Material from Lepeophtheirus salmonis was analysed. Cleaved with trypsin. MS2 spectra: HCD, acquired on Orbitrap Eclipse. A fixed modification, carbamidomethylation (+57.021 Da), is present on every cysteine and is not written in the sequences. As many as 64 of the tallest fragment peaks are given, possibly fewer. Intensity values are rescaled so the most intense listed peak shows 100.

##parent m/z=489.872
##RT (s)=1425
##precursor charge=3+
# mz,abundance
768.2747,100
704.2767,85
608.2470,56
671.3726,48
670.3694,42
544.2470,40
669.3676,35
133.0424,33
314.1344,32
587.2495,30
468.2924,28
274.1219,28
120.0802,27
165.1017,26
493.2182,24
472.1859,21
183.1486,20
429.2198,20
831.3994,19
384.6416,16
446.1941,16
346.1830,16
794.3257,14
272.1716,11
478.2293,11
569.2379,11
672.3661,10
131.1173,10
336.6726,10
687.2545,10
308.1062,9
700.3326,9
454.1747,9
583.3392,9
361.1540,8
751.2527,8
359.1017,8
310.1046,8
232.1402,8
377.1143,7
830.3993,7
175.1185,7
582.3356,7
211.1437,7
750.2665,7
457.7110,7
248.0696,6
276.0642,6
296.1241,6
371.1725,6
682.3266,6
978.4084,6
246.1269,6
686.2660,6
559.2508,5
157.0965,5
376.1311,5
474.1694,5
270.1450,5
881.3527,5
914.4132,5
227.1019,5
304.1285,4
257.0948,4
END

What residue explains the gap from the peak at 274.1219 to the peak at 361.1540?
A gap of 87.0321 fits serine (S), residue mass 87.0320.

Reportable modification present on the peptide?
Yes, the peptide bears oxidation on M9.

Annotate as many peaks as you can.
imm C(cam) 133.0424 | y1 175.1185 | y2 232.1402 | a2 246.1269 | b2 274.1219 | int(SEP-H2O) 296.1241 | int(SEP) 314.1344 | y3 346.1830 | int(CSE-H2O) 359.1017 | b3 361.1540 | int(PIC) 371.1725 | y6-NH3(2+) 376.1311 | int(CSE) 377.1143 | y6(2+) 384.6416 | y4-CH4SO 429.2198 | b4-H2O 472.1859 | y4 493.2182 | y5-CH4SO 544.2470 | a5 559.2508 | b5-H2O 569.2379 | b5 587.2495 | y5 608.2470 | b6-H2O 682.3266 | b6 700.3326 | y6-CH4SO 704.2767 | y6-H2O 750.2665 | y6-NH3 751.2527 | y6 768.2747 | y7 881.3527 | y8-CH4SO 914.4132 | y8 978.4084

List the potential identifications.
LCSEPICDM[Oxidation]NGR
P(correct): 99%
Other contenders: none in contention

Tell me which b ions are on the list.
b2, b3, b5 and b6.

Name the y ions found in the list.
y1, y2, y3, y4, y5, y6, y7 and y8.